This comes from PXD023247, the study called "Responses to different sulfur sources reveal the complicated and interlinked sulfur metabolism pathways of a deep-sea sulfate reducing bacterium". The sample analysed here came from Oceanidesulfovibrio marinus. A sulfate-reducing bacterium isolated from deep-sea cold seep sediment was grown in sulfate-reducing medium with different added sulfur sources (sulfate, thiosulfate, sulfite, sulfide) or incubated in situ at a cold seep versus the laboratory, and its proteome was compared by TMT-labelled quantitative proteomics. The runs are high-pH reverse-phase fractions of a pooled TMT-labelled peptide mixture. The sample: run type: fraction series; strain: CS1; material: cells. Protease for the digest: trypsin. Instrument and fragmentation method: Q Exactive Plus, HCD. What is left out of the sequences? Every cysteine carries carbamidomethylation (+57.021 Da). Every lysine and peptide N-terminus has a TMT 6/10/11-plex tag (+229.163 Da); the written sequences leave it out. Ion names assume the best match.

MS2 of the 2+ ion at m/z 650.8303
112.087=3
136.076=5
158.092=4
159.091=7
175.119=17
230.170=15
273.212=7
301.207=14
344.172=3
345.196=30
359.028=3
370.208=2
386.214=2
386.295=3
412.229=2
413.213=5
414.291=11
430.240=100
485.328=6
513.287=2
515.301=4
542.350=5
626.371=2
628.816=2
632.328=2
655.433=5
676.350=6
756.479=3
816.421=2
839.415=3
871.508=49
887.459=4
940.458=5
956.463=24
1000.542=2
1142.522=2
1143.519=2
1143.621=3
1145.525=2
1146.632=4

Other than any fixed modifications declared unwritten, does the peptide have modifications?
No reportable modification.

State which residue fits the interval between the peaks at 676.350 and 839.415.
The observed gap, 163.065, agrees with the residue mass of tyrosine (Y), 163.063.

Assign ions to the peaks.
y1 at 175.119, y7 at 956.463, b1 at 345.196, b3 at 513.287, b4 at 676.350, b5 at 839.415, b6 at 940.458, y1-NH3 at 158.092, y2-NH3 at 344.172, imm R-NH3 at 112.087, imm Y at 136.076, imm W at 159.091, intact tag at 230.170

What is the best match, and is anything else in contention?
* DPAYYTWR - 0.99